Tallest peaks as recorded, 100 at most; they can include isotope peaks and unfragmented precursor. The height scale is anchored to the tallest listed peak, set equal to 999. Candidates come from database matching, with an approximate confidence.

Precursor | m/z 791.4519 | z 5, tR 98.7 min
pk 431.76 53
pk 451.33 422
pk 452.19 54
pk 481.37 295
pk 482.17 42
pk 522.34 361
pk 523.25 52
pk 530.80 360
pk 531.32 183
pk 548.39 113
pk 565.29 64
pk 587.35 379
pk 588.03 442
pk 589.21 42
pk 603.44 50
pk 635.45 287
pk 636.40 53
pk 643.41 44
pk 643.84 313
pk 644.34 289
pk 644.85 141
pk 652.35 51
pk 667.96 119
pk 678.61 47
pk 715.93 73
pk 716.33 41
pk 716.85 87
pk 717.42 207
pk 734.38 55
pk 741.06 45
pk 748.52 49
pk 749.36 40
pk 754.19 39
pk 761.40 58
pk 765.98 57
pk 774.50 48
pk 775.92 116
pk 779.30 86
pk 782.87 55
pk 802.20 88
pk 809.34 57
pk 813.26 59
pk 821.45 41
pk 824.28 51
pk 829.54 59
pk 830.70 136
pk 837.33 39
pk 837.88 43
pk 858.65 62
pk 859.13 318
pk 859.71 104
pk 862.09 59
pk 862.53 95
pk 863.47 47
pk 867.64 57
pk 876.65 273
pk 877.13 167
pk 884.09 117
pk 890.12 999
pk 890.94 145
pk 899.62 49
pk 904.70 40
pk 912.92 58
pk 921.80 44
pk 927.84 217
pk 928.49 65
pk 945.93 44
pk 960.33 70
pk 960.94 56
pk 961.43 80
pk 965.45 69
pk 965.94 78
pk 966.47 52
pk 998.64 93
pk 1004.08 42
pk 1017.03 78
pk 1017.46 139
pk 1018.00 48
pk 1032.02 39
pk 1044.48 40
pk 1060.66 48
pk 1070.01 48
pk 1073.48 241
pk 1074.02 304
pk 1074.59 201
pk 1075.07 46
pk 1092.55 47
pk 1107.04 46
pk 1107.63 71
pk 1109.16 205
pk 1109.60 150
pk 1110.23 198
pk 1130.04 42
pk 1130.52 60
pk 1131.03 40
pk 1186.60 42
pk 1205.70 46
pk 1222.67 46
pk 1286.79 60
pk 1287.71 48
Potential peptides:
1. [TMTpro]-VAC[Carbamidomethyl]VQVVIIPC[Carbamidomethyl]GITNALSEEDK[TMTpro]EALIAK[TMTpro] [very high, 99%]
Elemental formula: C156[13C]21H301N37[15N]6O52S2 | Theoretical neutral mass: 3952.2199 Da | Backbone bonds with an ion: 8 of 27 | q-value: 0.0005 | Organism: Homo sapiens | Observed mass: 3952.223 Da
Matched peaks:
| m/z | ion |
|---|---|
| 451.33 | y1 |
| 522.34 | y2 |
| 890.12 | y19 3+ |
| 927.84 | y20 3+ |
| 1074.02 | y24 3+ |
| 734.38 | b4 |
| 862.53 | b5 |
| 961.43 | b6 |
| 481.37 | b6 2+ |
| 1060.66 | b7 |
| 530.80 | b7 2+ |
| 587.35 | b8 2+ |
| 1286.79 | b9 |
| 635.45 | y3 or b3 |
| 452.19 | y1 iso1 |
| 523.25 | y2 iso1 |
| 863.47 | b5 iso1 |
| 1287.71 | b9 iso1 |

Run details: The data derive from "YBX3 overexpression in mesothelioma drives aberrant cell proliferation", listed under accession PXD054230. The biological material was derived from Homo sapiens. Experimental condition: material: cultured cells; mixed conditions: mesothelioma patient-derived cell lines 7T, 8T, 13T and healthy primary control cells. The protease here was trypsin. Data were collected with CID fragmentation on Orbitrap Fusion Lumos. Fragment tolerance: 0.5 m/z.